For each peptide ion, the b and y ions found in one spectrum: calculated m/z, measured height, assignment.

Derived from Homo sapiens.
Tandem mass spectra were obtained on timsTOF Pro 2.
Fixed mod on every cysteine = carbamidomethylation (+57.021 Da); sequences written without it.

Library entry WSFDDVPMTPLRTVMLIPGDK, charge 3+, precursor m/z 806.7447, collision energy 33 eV
[274.119,34] [b2]
[416.214,55] [y4]
[536.214,52] [b4]
[651.241,57] [b5]
[670.392,51] [y12 2+]
[720.916,46] [y13 2+]
[750.309,35] [b6]
[773.423,21] [y7]
[834.962,74] [y15 2+]
[884.497,54] [y16 2+]
[942.010,14] [y17 2+]
[999.524,50] [y18 2+]
[1002.010,75] [b17 2+]
[1073.058,100] [y19 2+]
[1116.574,36] [y20 2+]

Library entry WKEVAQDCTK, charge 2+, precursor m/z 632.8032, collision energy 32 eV
[315.182,26] [b2]
[408.191,42] [y3]
[444.224,43] [b3]
[523.218,76] [y4]
[543.293,28] [b4]
[614.330,38] [b5]
[651.277,29] [y5]
[722.314,26] [y6]
[742.388,38] [b6]
[821.382,62] [y7]
[950.425,100] [y8]
[1078.520,22] [y9]
[1118.494,12] [b9]

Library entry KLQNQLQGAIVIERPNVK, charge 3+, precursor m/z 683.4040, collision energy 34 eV
[242.186,28] [b2]
[306.677,48] [b5 2+]
[363.219,45] [b6 2+]
[370.245,38] [b3]
[427.248,44] [b7 2+]
[428.256,36] [y7 2+]
[455.759,64] [b8 2+]
[457.277,31] [y4]
[477.790,73] [y8 2+]
[491.277,100] [b9 2+]
[534.332,37] [y9 2+]
[547.819,4] [b10 2+]
[569.851,40] [y10 2+]
[597.354,60] [b11 2+]
[612.346,40] [b5]
[613.378,33] [y5]
[662.391,29] [y12 2+]
[718.933,46] [y13 2+]
[725.430,28] [b6]
[742.421,55] [y6]
[782.962,45] [y14 2+]
[839.984,42] [y15 2+]
[853.489,36] [b7]
[855.505,75] [y7]
[904.013,48] [y16 2+]
[910.510,25] [b8]
[951.550,48] [b17 2+]
[954.573,36] [y8]
[981.548,33] [b9]
[1067.657,33] [y9]
[1094.632,16] [b10]
[1138.694,16] [y10]
[1193.700,14] [b11]
[1195.716,26] [y11]
[1306.784,19] [b12]
[1435.827,17] [b13]

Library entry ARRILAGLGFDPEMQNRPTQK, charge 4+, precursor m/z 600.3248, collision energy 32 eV
[275.171,8] [y2]
[305.711,14] [b5 2+]
[315.190,11] [y5 2+]
[454.793,27] [b9 2+]
[473.272,13] [y4]
[501.761,8] [y8 2+]
[528.327,17] [b10 2+]
[566.282,10] [y9 2+]
[585.841,100] [b11 2+]
[614.809,29] [y10 2+]
[629.373,8] [y5]
[634.367,9] [b12 2+]
[672.322,10] [y11 2+]
[698.888,27] [b13 2+]
[738.473,3] [b7]
[743.416,6] [y6]
[764.409,12] [b14 2+]
[774.367,10] [y13 2+]
[828.438,6] [b15 2+]
[871.474,10] [y7]
[885.459,3] [b16 2+]
[894.939,10] [y16 2+]
[1002.515,5] [y8]
[1008.023,7] [y18 2+]
[1055.647,8] [b10]
[1131.557,7] [y9]
[1170.674,2] [b11]
[1396.770,5] [b13]

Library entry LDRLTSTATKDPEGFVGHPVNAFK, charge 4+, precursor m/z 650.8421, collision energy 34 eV
[294.181,38] [y2]
[365.218,26] [y3]
[385.219,38] [b3]
[406.724,49] [y7 2+]
[429.738,43] [b8 2+]
[435.235,32] [y8 2+]
[479.261,34] [y4]
[484.769,30] [y9 2+]
[544.309,3] [b10 2+]
[558.303,49] [y10 2+]
[578.330,32] [y5]
[586.814,28] [y11 2+]
[599.351,22] [b5]
[601.822,67] [b11 2+]
[650.349,78] [b12 2+]
[651.336,57] [y12 2+]
[675.382,86] [y6]
[686.383,32] [b6]
[699.862,100] [y13 2+]
[743.381,34] [b14 2+]
[757.375,61] [y14 2+]
[787.431,15] [b7]
[812.441,31] [y7]
[816.915,34] [b15 2+]
[821.423,34] [y15 2+]
[858.468,29] [b8]
[866.449,31] [b16 2+]
[869.463,31] [y8]
[871.947,28] [y16 2+]
[894.960,22] [b17 2+]
[957.989,27] [y18 2+]
[959.516,41] [b9]
[963.489,38] [b18 2+]
[968.531,27] [y9]
[1061.550,3] [b20 2+]
[1087.611,22] [b10]
[1115.600,29] [y10]
[1118.572,24] [b21 2+]
[1172.621,18] [y11]
[1202.638,15] [b11]
[1301.664,21] [y12]
[1485.754,3] [b14]
[1641.838,14] [y15]

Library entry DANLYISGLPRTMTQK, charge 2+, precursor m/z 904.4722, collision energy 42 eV
[301.114,86] [b3]
[414.198,100] [b4]
[577.262,73] [b5]
[608.307,60] [y5]
[690.346,96] [b6]
[777.378,30] [b7]
[834.399,6] [b8]
[861.461,55] [y7]
[947.483,75] [b9]
[1031.567,32] [y9]
[1118.599,93] [y10]
[1231.683,13] [y11]
[1394.746,25] [y12]
[1661.832,27] [b15]

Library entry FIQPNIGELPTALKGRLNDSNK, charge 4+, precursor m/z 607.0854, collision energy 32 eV
[261.160,44] [b2]
[348.188,41] [y3]
[389.218,55] [b3]
[600.314,61] [b5]
[608.344,64] [y11 2+]
[658.868,45] [y12 2+]
[690.342,32] [y6]
[707.394,73] [y13 2+]
[713.398,38] [b6]
[763.936,57] [y14 2+]
[790.446,54] [b15 2+]
[856.968,100] [y16 2+]
[868.496,32] [b16 2+]
[899.462,32] [b8]
[913.510,31] [y17 2+]
[1031.559,22] [y9]
[1144.643,52] [y10]
[1215.680,49] [y11]
[1281.684,8] [b12]
[1413.781,38] [y13]

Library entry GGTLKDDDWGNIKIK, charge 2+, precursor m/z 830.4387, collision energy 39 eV
[260.197,43] [y2]
[329.182,53] [b4]
[388.292,100] [y3]
[501.376,27] [y4]
[572.304,56] [b6]
[615.419,62] [y5]
[672.440,67] [y6]
[687.331,9] [b7]
[802.358,39] [b8]
[858.520,69] [y7]
[973.547,33] [y8]
[988.437,6] [b9]
[1088.573,48] [y9]
[1159.501,58] [b11]
[1203.600,32] [y10]
[1272.585,27] [b12]
[1331.695,7] [y11]
[1400.680,37] [b13]

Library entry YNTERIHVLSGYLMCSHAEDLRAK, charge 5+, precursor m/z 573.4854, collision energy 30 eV
[278.114,54] [b2]
[374.251,57] [y3]
[379.161,38] [b3]
[457.728,32] [b7 2+]
[470.254,73] [y8 2+]
[487.335,55] [y4]
[507.262,51] [b8 2+]
[513.770,35] [y9 2+]
[563.804,29] [b9 2+]
[593.785,59] [y10 2+]
[602.362,34] [y5]
[607.320,62] [b10 2+]
[635.831,55] [b11 2+]
[659.306,100] [y11 2+]
[664.305,20] [b5]
[715.848,30] [y12 2+]
[717.362,30] [b12 2+]
[731.405,45] [y6]
[773.904,34] [b13 2+]
[777.389,64] [b6]
[797.379,18] [y13 2+]
[802.442,38] [y7]
[825.890,38] [y14 2+]
[839.424,16] [b14 2+]
[869.406,33] [y15 2+]
[914.448,38] [b7]
[925.948,40] [y16 2+]
[975.482,30] [y17 2+]
[1013.516,21] [b8]
[1026.533,29] [y9]
[1126.600,23] [b9]
[1433.717,9] [b12]
[1546.801,17] [b13]

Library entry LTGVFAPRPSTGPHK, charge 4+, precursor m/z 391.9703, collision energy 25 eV
[381.224,36] [y3]
[438.246,28] [y4]
[488.770,100] [y9 2+]
[524.288,4] [y10 2+]
[539.294,34] [y5]
[597.823,51] [y11 2+]
[647.357,16] [y12 2+]
[675.867,39] [y13 2+]
[723.378,38] [y7]
[976.532,24] [y9]
[1194.638,32] [y11]